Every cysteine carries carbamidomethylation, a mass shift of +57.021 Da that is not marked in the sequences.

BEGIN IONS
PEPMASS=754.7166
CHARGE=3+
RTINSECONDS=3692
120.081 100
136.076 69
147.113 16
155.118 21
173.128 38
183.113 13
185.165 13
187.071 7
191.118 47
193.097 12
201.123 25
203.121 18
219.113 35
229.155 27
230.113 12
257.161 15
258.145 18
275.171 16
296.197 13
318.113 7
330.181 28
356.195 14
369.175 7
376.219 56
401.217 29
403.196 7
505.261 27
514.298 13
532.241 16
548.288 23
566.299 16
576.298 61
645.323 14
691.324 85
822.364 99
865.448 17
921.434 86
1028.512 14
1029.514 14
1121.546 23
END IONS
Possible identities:
1. FAFSLIEGYISIVMDAETQK - near certain, 99%
Molecular formula: C104H160N22O32S
Calculated monoisotopic mass: 2261.1290 Da
Precursor mass error: -0.4 ppm
Share of listed intensity explained: 80%
Bond coverage: 13 of 19
Source protein: Cytosolic arginine sensor for mTORC1 subunit 1 (CASTOR1, Q8WTX7)
Position in protein: 228-247
Observed mass: 2261.128 Da
Identified fragments: F immonium at 120.081; Y immonium at 136.076; y1 at 147.113; int. SL-CO at 173.128; int. SL-H2O at 183.113; int. EG at 187.071; a2 at 191.118; int. SL at 201.123; b2 at 219.113; int. TQ at 230.113; y2-H2O at 257.161; y2-NH3 at 258.145; y2 at 275.171; int. MDA at 318.113; y3 at 376.219; y4 at 505.261; b5-H2O at 548.288; b5 at 566.299; y5 at 576.298; y6 at 691.324; y7 at 822.364; b8 at 865.448; y8 at 921.434; b9 at 1028.512; b9 isotope at 1029.514; y10 at 1121.546

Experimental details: The biological material was derived from Homo sapiens. The fragments were produced by HCD.